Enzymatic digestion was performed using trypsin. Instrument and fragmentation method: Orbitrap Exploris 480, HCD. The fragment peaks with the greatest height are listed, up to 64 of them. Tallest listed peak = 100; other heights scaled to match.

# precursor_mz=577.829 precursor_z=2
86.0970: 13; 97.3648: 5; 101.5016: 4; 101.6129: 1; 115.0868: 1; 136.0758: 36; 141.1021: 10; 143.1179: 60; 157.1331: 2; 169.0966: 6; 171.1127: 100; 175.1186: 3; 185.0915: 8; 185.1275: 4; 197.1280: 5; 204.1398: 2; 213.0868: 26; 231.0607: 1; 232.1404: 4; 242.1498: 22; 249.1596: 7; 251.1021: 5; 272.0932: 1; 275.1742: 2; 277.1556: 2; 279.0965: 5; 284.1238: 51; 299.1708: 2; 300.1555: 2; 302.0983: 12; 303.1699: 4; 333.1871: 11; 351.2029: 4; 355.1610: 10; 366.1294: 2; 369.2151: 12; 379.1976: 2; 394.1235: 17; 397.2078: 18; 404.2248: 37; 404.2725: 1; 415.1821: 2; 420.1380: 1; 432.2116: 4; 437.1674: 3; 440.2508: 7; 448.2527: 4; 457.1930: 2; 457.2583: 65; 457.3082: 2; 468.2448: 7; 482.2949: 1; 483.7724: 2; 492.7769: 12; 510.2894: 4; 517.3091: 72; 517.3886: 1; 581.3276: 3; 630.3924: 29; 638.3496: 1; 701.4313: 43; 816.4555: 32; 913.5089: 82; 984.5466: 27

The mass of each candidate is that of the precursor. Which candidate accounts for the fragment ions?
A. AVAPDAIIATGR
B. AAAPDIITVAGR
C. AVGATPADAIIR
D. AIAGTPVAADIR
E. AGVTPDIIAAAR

It's A: AVAPDAIIATGR. Counting the matched b and y ions gives 15 for A, 2 for B, 5 for C, 2 for D and 1 for E.

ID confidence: 99%
Assignments: [(175.1186, "y1"), (232.1404, "y2"), (333.1871, "y3"), (404.2248, "y4"), (517.3091, "y5"), (630.3924, "y6"), (701.4313, "y7"), (816.4555, "y8"), (913.5089, "y9"), (457.2583, "y9++"), (984.5466, "y10"), (492.7769, "y10++"), (171.1127, "b2"), (242.1498, "b3"), (638.3496, "b7"), (448.2527, "y9-H2O++"), (483.7724, "y10-H2O++"), (143.1179, "a2"), (141.1021, "int(AP-CO)"), (157.1331, "int(AI-CO)"), (169.0966, "int(AP)"), (185.0915, "int(PD-CO)"), (185.1275, "int(AI)"), (213.0868, "int(PD)"), (284.1238, "int(APD)"), (300.1555, "int(DAI)"), (355.1610, "int(APDA)"), (397.2078, "int(PDAI)"), (510.2894, "int(PDAII)"), (581.3276, "int(PDAIIA)"), (86.0970, "imm. L/I")]